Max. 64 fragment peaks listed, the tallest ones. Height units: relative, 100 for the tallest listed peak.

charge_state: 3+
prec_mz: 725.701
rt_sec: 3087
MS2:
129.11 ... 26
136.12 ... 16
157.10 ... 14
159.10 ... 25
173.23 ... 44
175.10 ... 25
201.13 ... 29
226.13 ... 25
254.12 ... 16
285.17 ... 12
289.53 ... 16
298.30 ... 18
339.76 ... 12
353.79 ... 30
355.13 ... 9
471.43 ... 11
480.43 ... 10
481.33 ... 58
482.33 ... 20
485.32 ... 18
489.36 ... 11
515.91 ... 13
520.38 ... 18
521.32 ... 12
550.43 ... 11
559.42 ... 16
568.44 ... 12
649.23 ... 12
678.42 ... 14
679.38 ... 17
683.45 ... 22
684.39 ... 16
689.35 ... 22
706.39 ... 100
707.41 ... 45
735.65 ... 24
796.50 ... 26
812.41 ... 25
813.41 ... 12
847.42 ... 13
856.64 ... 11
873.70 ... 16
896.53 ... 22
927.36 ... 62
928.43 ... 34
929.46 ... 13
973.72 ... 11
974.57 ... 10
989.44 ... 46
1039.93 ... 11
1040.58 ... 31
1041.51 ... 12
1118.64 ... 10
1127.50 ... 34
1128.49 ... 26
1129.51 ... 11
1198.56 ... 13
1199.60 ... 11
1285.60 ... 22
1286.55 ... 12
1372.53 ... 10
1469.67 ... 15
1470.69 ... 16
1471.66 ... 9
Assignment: QRPVPQPSSASLDEYTLMR (prob. 99%)
PTMs: none
From protein: Insulin receptor substrate 2 (IRS2, Q9Y4H2)
Fragment annotation: 136.12 imm(Y) | 157.10 y1-H2O+ | 175.10 y1+ | 285.17 b2+ | 353.79 b6++ | 480.43 b9-H2O++ | 481.33 b4+ | 482.33 b4+ M+1 | 489.36 b9++ | 515.91 b10-H2O++ | 520.38 y4+ | 559.42 b11-H2O++ | 568.44 b11++ | 678.42 a6+ or y12-NH3++ | 683.45 y5+ | 689.35 b6-NH3+ | 706.39 b6+ | 707.41 b6+ M+1 | 735.65 y13++ | 812.41 y6+ | 813.41 y6+ M+1 | 927.36 y7+ | 928.43 y7+ M+1 | 1040.58 y8+ | 1041.51 y8+ M+1 | 1127.50 y9+ | 1128.49 y9+ M+1 | 1198.56 y10+ | 1199.60 y10+ M+1 | 1285.60 y11+ | 1286.55 y11+ M+1 | 1372.53 y12+ | 1469.67 y13+ | 1470.69 y13+ M+1

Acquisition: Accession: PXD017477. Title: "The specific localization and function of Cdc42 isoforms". In terms of species, the sample is from Homo sapiens. Recorded for this sample: strain: HEK; material: cell lysate; extract: GFP-Trap immunoprecipitation, on-bead trypsin/LysC digest; time: 2 days after transfection. The peptides come from proteins digested with trypsin. MS instrument: Orbitrap Fusion | fragmentation: HCD. MS2 resolution: low (0.5 m/z tolerance).